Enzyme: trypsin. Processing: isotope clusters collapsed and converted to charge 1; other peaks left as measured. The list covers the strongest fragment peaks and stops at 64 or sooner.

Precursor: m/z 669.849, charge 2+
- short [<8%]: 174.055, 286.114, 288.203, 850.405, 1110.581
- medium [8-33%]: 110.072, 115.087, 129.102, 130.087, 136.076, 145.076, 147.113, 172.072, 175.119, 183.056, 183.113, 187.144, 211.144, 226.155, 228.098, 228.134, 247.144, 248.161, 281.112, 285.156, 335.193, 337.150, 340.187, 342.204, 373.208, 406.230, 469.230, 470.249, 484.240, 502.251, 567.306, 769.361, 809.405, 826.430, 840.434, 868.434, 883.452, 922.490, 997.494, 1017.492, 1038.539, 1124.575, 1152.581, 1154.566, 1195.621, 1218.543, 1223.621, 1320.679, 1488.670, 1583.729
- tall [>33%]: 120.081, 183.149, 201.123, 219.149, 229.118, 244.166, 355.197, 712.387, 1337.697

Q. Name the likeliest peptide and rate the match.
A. LDLNGNPIEEPK
Assignment confidence: confident

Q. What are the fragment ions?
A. [(129.10, "y1-H2O"), (130.09, "y1-NH3"), (147.11, "y1"), (201.12, "a2"), (226.16, "y2-H2O"), (229.12, "b2"), (244.17, "y2"), (285.16, "internal LNG"), (286.11, "internal NGN"), (340.19, "internal PIE"), (342.20, "b3"), (355.20, "y3-H2O"), (373.21, "y3"), (469.23, "internal PIEE"), (484.24, "y4-H2O"), (502.25, "y4"), (712.39, "y6"), (809.41, "y7-NH3"), (826.43, "y7"), (883.45, "y8"), (997.49, "y9"), (1110.58, "y10")]

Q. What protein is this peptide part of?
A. Endoplasmic reticulum-Golgi intermediate compartment protein 3 (LOC118273686, A0A9R0DAT8, Spodoptera frugiperda), residues 110 to 121; it is shared, with other genes numbering 1.

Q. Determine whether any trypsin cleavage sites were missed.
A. Missed sites: 0.